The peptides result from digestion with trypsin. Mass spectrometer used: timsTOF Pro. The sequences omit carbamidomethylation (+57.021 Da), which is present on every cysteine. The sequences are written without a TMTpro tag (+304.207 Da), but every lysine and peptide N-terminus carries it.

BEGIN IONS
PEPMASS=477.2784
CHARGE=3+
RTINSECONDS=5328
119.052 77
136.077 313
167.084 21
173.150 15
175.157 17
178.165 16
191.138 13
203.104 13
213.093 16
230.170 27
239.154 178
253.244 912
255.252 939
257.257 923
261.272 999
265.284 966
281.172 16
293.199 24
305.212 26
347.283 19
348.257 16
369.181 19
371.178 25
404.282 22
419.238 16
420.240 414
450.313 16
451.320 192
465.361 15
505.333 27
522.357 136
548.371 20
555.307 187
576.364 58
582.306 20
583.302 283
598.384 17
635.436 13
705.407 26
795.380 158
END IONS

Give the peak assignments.
451.320 -> y1; 522.357 -> y2; 635.436 -> y3; 420.240 -> b1; 583.302 -> b2; 795.380 -> b4; 505.333 -> y2-NH3; 555.307 -> a2; 136.077 -> immonium Y; 305.212 -> cleaved tag

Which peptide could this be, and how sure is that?
1. DYPDLAK	0.99

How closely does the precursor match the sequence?
That is an error of +1.7 ppm, since the calculated m/z is 477.2776.